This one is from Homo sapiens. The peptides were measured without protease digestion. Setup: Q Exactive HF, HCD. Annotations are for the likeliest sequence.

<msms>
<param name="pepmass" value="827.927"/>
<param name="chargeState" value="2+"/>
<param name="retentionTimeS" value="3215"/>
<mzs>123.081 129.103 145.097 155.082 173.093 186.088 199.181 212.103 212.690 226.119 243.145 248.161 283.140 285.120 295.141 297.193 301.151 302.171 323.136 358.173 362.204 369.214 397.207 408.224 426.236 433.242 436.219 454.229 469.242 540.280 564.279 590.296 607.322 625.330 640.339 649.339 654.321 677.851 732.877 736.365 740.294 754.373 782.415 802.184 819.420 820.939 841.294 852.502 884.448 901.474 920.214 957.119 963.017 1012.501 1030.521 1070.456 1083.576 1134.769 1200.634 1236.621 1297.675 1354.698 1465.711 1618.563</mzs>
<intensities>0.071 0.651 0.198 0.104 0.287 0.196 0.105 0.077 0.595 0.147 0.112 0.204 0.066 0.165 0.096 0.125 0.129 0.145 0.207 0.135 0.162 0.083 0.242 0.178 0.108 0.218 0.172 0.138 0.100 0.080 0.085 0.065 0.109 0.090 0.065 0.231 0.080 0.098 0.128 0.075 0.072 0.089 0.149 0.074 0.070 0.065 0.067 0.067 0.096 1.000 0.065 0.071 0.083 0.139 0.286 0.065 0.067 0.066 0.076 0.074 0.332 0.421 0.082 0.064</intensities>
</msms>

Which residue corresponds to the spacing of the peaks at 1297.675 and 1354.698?
The peaks are 57.023 apart, matching glycine (G) with residue mass 57.021.

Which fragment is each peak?
248.161 (y(2)), 362.204 (y(3)), 433.242 (y(4)), 901.474 (y(9)), 1030.521 (y(10)), 1200.634 (y(12)), 1297.675 (y(13)), 649.339 (y(13)++), 1354.698 (y(14)), 677.851 (y(14)++), 173.093 (b(2)), 301.151 (b(3)), 358.173 (b(4)), 625.330 (b(7)), 754.373 (b(8)), 884.448 (y(9)-NH3), 1012.501 (y(10)-H2O), 640.339 (y(13)-H2O++), 732.877 (y(15)-H2O++), 155.082 (b(2)-H2O), 283.140 (b(3)-H2O), 607.322 (b(7)-H2O), 736.365 (b(8)-H2O), 145.097 (a(2)), 186.088 (internal-QG), 212.103 (internal-GPG), 243.145 (internal-NK), 397.207 (internal-PGLE), 469.242 (internal-PSGNI), 540.280 (internal-PSGNIA)

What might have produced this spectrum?
TAQGPGLEPSGNIANKT
P(correct): 0.99